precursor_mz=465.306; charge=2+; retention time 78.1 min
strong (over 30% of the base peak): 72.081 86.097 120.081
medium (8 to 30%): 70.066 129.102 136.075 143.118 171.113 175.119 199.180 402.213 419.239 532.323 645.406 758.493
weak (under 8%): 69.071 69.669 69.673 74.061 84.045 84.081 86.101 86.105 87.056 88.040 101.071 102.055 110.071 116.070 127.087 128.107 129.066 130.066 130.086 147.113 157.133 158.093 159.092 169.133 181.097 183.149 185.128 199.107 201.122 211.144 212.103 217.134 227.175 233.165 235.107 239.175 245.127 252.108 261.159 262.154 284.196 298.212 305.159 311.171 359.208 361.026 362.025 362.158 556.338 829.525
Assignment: VAIIIPFR with an M+1 precursor (prob. 0.90) / KRLLFPR (prob. 0.05)
Modifications: none | Theoretical neutral mass: 927.5906 Da | Bonds covered: 6 of 7 | Precursor neutral mass: 928.597 Da (M+1 peak)
Identified fragments (best match): 175.119 y1, 419.239 y3, 532.323 y4, 645.406 y5, 758.493 y6, 829.525 y7, 171.113 b2, 284.196 b3, 158.093 y1-17, 305.159 y2-17, 402.213 y3-17, 143.118 a2, 157.133 internal AI-28, 183.149 internal IP-28, 185.128 internal AI, 199.180 internal II-28, 211.144 internal IP, 217.134 internal PF-28, 227.175 internal II, 245.127 internal PF, 298.212 internal AII, 70.066 immonium P, 72.081 immonium V, 86.097 immonium L/I, 120.081 immonium F

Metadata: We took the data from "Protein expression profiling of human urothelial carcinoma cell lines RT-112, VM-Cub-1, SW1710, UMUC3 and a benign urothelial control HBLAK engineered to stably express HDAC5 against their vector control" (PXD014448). The sample was obtained from Homo sapiens. Conditions of this sample: strain: SW1710; material: cultured cells; genotype: empty vector control; health: urothelial carcinoma; medium: DMEM GlutaMAX with 10% fetal calf serum. The proteins were cleaved with trypsin. Fragmentation by HCD; spectra measured on Q Exactive.